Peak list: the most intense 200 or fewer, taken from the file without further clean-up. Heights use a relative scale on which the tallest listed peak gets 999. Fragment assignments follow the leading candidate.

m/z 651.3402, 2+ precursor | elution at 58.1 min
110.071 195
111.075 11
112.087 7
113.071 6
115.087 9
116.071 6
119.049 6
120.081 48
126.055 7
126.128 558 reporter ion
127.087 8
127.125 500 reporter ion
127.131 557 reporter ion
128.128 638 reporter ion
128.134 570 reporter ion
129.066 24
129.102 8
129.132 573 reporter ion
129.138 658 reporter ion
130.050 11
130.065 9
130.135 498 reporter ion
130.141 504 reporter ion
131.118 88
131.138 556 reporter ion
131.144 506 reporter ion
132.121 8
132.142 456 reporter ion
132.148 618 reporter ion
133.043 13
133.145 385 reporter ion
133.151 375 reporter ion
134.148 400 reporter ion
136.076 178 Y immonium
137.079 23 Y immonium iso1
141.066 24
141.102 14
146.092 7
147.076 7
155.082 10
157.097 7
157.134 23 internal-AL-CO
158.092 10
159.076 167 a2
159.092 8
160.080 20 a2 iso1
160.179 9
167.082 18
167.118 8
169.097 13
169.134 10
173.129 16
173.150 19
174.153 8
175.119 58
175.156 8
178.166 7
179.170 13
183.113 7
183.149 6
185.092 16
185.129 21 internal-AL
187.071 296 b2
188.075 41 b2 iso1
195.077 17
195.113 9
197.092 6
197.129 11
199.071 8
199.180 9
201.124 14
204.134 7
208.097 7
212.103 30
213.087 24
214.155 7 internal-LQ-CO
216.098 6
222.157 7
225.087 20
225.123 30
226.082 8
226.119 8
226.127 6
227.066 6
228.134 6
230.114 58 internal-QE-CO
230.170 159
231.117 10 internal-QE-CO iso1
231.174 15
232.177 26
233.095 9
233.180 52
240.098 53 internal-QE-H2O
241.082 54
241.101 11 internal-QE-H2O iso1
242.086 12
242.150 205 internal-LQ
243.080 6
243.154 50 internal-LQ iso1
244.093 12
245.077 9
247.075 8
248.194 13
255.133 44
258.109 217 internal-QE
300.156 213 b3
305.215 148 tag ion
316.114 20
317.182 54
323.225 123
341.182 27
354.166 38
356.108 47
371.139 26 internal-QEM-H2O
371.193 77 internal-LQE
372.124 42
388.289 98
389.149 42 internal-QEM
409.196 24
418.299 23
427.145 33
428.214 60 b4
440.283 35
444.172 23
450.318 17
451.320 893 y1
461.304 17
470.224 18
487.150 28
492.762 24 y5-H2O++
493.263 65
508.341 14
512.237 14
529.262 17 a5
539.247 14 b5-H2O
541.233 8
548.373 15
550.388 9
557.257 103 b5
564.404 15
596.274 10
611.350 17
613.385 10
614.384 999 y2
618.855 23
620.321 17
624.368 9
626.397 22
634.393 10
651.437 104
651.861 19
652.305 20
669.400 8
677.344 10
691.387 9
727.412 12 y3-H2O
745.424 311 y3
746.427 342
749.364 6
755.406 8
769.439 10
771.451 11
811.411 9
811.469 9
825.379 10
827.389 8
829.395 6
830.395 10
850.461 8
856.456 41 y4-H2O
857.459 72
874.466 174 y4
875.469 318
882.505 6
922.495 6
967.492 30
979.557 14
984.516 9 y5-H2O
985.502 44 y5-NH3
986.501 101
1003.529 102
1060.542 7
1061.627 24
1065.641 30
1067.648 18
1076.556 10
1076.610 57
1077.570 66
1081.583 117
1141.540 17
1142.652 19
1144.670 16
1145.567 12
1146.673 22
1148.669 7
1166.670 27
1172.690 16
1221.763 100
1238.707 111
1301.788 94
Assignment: DALQEMYK[TMTpro] 99%
Mods: a TMTpro tag on K8
Formula: C51[13C]7H93N11[15N]2O18S
Error: +0.1 ppm
Share of listed intensity explained: 75%
Bonds covered: 6 of 7
Protein: 1-acylglycerol-3-phosphate O-acyltransferase 3 (Predicted), isoform CRA_b (Agpat3, A6JK33)
Position in protein: 282-289
Order not shown by the fragments: D1-A2

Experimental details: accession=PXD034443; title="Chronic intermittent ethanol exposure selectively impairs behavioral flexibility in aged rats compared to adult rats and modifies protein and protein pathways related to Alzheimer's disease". This one is from Rattus norvegicus. Experimental condition: material: hippocampus; time: young adult (8 weeks old at start); tmt mix: ethanol gavage and water gavage rats; fraction: 12. Protease used: trypsin. Acquisition was done on Q Exactive HF.